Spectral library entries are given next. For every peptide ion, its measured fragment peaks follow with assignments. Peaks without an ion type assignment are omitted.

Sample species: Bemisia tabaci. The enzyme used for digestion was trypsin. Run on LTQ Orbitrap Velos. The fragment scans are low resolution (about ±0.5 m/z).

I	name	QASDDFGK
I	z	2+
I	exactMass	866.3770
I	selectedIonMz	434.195
idx,Mass,RelativeIntensity,assignment
1,204.11,1,y2+
2,425.54,100,precursor-H2O++
3,500.24,2,b5-NH3+
4,664.28,1,b6+
5,668.27,2,y6+
Probability correct: 99%

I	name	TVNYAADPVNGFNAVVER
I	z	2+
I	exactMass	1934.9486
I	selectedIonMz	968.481
idx,Mass,RelativeIntensity,assignment
1,503.37,6,y9++
2,549.27,6,b5+
3,573.30,7,y5+
4,717.27,10,b7-H2O+
5,735.29,18,b7+
6,868.45,11,y16++
7,891.37,26,y8+
8,931.26,18,b9+
9,959.56,36,precursor-H2O++
10,1005.35,30,y9+
11,1006.43,14,y9+ isotope
12,1045.40,16,b10+
13,1102.33,6,b11+
14,1201.48,100,y11+
15,1202.44,34,y11+ isotope
16,1249.55,14,b12+
17,1316.48,30,y12+
18,1317.51,13,y12+ isotope
19,1387.55,29,y13+
20,1388.53,7,y13+ isotope
21,1458.47,12,y14+
22,1533.56,11,b15+
Probability correct: 99%

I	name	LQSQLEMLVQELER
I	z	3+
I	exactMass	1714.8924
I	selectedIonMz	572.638
idx,Mass,RelativeIntensity,assignment
1,175.12,5,y1+
2,304.34,18,y2+
3,416.12,21,b7++
4,417.36,28,y3+
5,443.76,8,y7++
6,472.45,80,b8++
7,509.42,10,y8++
8,521.88,91,b9++
9,528.35,8,y4-H2O+
10,546.29,39,y4+
11,547.32,8,y4+ isotope
12,650.47,39,b11++
13,656.29,15,y5-H2O+
14,674.34,100,y5+
15,675.35,27,y5+ isotope
16,699.36,26,b6+
17,700.37,8,b6+ isotope
18,706.78,35,b12++
19,738.14,13,y12++
20,771.57,27,b13++
21,773.42,39,y6+
22,774.44,8,y6+ isotope
23,830.33,42,b7+
24,831.45,11,b7+ isotope
25,886.50,5,y7+
26,943.39,45,b8+
27,944.38,17,b8+ isotope
Probability correct: 99%